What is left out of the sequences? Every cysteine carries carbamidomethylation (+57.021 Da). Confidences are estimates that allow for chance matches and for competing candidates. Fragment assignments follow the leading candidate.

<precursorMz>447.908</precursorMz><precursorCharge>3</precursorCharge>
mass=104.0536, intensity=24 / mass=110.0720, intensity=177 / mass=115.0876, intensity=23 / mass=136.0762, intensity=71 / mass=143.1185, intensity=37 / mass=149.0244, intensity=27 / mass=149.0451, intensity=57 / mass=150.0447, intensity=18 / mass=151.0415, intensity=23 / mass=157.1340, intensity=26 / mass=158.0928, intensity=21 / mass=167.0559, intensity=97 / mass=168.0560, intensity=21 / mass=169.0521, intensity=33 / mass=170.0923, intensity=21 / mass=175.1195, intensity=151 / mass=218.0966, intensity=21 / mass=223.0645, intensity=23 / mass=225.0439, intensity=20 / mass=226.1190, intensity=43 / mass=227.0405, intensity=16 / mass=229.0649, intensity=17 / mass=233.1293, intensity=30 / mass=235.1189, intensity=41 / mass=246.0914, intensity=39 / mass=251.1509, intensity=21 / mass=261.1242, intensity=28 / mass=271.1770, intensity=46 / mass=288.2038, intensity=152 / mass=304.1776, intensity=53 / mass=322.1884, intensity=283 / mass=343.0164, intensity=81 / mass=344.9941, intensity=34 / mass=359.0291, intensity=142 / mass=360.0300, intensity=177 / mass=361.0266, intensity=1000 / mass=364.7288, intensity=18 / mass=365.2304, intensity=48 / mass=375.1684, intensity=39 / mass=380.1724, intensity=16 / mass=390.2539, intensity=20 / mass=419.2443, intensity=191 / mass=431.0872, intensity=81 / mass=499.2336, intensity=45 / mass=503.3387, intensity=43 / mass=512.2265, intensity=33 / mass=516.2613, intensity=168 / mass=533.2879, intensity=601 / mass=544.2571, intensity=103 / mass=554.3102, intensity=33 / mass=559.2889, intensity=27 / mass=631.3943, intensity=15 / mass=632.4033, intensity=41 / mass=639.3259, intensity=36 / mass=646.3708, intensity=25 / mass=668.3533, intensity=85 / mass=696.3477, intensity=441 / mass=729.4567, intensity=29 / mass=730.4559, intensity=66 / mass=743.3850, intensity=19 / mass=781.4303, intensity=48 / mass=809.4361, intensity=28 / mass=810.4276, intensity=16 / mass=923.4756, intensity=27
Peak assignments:
m/z 175.1195: y1 +R
m/z 288.2038: y2 +I
m/z 533.2879: y4 +NM
m/z 646.3708: y5 +I
m/z 322.1884: b3 +ALH
m/z 419.2443: b4 +P
m/z 639.3259: b6 +YG
m/z 696.3477: b7 +G
m/z 809.4361: b8 +I
m/z 923.4756: b9 +N
m/z 158.0928: y1-NH3
m/z 271.1770: y2-NH3
m/z 516.2613: y4-NH3
m/z 743.3850: y7-NH3
m/z 304.1776: b3-H2O
m/z 157.1340: a2
m/z 668.3533: a7
m/z 218.0966: int(NM-CO)
m/z 233.1293: int(PY-CO)
m/z 235.1189: int(HP)
m/z 246.0914: int(NM)
m/z 251.1509: int(LH)
m/z 261.1242: int(PY)
m/z 375.1684: int(PYGG)
m/z 104.0536: M immonium
m/z 110.0720: H immonium
m/z 136.0762: Y immonium
What it could be:
  ALHPYGGINMIR - firm
Mods: none | Elemental formula: C60H96N18O15S | Monoisotopic mass: 1340.7023 Da | Share of listed intensity explained: 52% | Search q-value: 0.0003 | Stretches of unproven order: A1-H3, Y5-G6

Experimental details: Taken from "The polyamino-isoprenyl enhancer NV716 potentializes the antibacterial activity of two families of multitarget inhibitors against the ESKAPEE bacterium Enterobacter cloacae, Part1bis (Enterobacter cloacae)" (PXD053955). The sample material stems from Enterobacter cloacae. Sample details: strain: ATCC 23355; material: cell lysate; extract: streptavidin enrichment of click-labelled proteins. Protein cleavage by trypsin. Instrument = Q Exactive Plus. These are deconvoluted peaks, so an ion of higher charge, the precursor included, can appear at its 1+ m/z.